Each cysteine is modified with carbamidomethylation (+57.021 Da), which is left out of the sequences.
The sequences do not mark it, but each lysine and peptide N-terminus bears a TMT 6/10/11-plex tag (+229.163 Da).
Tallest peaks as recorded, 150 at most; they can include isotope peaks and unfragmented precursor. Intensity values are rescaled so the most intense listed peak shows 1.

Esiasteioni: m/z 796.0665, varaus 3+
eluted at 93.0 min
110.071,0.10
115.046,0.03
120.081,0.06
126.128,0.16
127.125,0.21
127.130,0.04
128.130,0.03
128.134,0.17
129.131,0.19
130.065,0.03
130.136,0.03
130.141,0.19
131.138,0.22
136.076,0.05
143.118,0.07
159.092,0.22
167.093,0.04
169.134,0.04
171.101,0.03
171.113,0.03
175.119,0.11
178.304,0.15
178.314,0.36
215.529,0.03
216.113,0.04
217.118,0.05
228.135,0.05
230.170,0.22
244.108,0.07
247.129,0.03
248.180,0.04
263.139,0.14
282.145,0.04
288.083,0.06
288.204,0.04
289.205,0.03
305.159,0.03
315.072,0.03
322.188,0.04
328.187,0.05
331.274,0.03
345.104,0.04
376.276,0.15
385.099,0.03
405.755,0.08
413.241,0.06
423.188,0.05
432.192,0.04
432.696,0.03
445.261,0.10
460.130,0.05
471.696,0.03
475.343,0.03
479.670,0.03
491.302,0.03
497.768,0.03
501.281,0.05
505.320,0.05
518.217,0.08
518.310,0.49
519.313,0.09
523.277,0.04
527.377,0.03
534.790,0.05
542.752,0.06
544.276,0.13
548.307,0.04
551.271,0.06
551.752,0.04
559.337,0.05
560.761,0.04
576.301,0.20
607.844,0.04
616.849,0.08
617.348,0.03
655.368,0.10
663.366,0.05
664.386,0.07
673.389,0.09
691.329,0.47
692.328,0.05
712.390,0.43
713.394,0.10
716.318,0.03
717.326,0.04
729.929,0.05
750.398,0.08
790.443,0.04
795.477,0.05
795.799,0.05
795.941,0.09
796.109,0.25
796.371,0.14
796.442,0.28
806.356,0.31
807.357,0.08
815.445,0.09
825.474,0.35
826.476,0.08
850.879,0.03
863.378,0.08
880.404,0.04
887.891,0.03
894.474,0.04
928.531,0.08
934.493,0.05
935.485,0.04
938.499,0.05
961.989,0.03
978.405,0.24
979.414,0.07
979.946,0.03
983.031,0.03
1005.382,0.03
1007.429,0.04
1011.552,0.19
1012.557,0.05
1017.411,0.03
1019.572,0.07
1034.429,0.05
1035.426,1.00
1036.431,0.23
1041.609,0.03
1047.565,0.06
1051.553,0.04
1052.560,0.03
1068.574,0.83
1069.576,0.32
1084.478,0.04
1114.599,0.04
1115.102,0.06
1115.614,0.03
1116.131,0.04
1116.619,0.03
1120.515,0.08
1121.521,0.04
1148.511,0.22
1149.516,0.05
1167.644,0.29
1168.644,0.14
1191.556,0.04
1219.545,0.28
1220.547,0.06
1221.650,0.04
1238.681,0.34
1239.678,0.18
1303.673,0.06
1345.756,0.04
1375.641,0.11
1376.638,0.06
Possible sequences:
1) AGSMDN(deam)GDGIAVGWLGHPVFR | 0.99
Mods: deamidation on N6 | Formula: C103[13C]4H161N28[15N]O31S | Precursor mass error: +1.6 ppm | Share of listed intensity explained: 68% | Cleavages seen: 17 of 20 | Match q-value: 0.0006 | Source protein: Photosystem II CP47 reaction center protein (psbB, P56777) | Residues: 327-347 | Species: Arabidopsis thaliana | Observed mass: 2385.178 Da
Peak annotations: 175.119 y1; 322.188 y2; 518.310 y4; 655.368 y5; 328.187 y5²⁺; 712.390 y6; 825.474 y7; 413.241 y7²⁺; 1011.552 y8; 1068.574 y9; 534.790 y9²⁺; 1167.644 y10; 1238.681 y11; 445.261 b3; 576.301 b4; 691.329 b5; 806.356 b6; 863.378 b7; 978.405 b8; 1035.426 b9; 1148.511 b10; 1219.545 b11; 1375.641 b13; 305.159 y2-NH3; 501.281 y4-NH3; 497.768 y8-NH3²⁺; 1051.553 y9-NH3; 1221.650 y11-NH3; 1017.411 b9-H2O; 548.307 a4; 1007.429 a9; 1120.515 a10; 1191.556 a11; 143.118 internal GI-CO; 171.113 internal GI; 216.113 internal GW-CO; 228.135 internal AVG; 244.108 internal GW; 288.083 internal DN(deam)G; 345.104 internal N(deam)GDG; 110.071 immonium H; 120.081 immonium F; 159.092 immonium W; 230.170 tag ion; 126.128 reporter ion; 127.125 reporter ion; 127.130 reporter ion; 128.130 reporter ion; 128.134 reporter ion; 129.131 reporter ion; 130.136 reporter ion; 130.141 reporter ion; 131.138 reporter ion; 519.313 y4 13C; 692.328 b5 13C; 713.394 y6 13C; 807.357 b6 13C; 826.476 y7 13C; 979.414 b8 13C; 1012.557 y8 13C; 1036.431 b9 13C; 1052.560 y9-NH3 13C; 1069.576 y9 13C; 1121.521 a10 13C; 1149.516 b10 13C; 1168.644 y10 13C; 1220.547 b11 13C; 1239.678 y11 13C; 1376.638 b13 13C

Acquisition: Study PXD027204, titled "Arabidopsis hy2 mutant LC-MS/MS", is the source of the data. Species sampled: Arabidopsis thaliana. Sample conditions: strain: Col-4; material: seedlings; genotype: wild type; medium: half-strength Murashige and Skoog, 1% sucrose, agar; fraction: 5. The digest was prepared with trypsin. The spectra come from Orbitrap Fusion Lumos, and fragmentation was by HCD.